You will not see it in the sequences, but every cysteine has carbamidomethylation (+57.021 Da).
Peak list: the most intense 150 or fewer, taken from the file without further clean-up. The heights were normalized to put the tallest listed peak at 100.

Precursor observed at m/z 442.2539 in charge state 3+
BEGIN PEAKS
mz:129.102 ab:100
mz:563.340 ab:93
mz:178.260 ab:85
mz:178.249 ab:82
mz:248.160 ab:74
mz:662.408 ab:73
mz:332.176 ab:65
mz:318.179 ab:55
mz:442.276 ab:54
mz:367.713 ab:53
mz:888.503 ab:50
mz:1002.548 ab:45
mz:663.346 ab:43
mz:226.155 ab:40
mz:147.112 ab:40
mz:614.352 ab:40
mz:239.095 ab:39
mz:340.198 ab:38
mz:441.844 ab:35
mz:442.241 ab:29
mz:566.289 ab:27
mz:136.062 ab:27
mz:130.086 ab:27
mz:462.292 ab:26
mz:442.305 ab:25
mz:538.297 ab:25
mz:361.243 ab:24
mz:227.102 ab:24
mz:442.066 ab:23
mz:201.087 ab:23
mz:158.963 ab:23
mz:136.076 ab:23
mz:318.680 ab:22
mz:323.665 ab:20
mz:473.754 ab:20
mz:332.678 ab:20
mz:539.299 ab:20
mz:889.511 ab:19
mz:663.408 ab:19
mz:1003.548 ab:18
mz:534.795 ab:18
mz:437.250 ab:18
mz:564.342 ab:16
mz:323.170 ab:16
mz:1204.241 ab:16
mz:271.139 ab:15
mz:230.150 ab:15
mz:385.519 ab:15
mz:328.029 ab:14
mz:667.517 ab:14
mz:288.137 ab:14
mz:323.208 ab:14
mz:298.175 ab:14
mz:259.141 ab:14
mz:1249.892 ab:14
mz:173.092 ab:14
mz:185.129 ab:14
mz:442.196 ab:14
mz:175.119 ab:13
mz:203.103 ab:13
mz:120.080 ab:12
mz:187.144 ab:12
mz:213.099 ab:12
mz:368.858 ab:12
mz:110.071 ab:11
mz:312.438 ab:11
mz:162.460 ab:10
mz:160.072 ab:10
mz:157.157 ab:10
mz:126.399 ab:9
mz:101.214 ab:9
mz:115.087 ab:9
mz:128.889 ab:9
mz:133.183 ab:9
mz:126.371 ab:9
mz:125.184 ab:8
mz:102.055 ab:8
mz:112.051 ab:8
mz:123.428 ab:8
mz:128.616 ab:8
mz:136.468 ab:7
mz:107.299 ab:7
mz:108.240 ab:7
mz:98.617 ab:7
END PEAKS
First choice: PPKNPEVTTITK
Reliability: 99%
Share of listed intensity explained: 47%
Backbone bonds with an ion: 9 of 11
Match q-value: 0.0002
Source protein: Titin (TTN, Q8WZ42)
Species: Homo sapiens
Measured neutral mass: 1323.740 Da
Order not shown by the fragments: P2-K3, P5-E6
Interpreted peaks: 147.112 (y1 +K), 248.160 (y2 +T), 361.243 (y3 +I), 462.292 (y4 +T), 563.340 (y5 +T), 662.408 (y6 +V), 888.503 (y8 +PE), 1002.548 (y9 +N), 614.352 (y11 2+ +PK), 323.208 (b3 +PPK), 437.250 (b4 +N), 663.346 (b6 +PE), 332.176 (b6 2+), 129.102 (y1-H2O), 130.086 (y1-NH3), 230.150 (y2-H2O), 259.141 (b5-NH3 2+), 323.170 (b6-H2O 2+), 323.665 (b6-NH3 2+), 473.754 (b9-H2O 2+), 340.198 (internal-PKN), 566.289 (internal-PKNPE), 102.055 (imm(E)), 332.678 (b6 2+ 13C), 564.342 (y5 13C), 663.408 (y6 13C), 889.511 (y8 13C), 1003.548 (y9 13C)

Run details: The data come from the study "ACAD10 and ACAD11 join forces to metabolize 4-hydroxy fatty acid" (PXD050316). The biological material was derived from Homo sapiens. Sample conditions: material: cell lysate affinity pull-down; extract: anti-HA pull-down. The proteins had been digested by trypsin. Instrument: Orbitrap Fusion Lumos (fragmentation by HCD).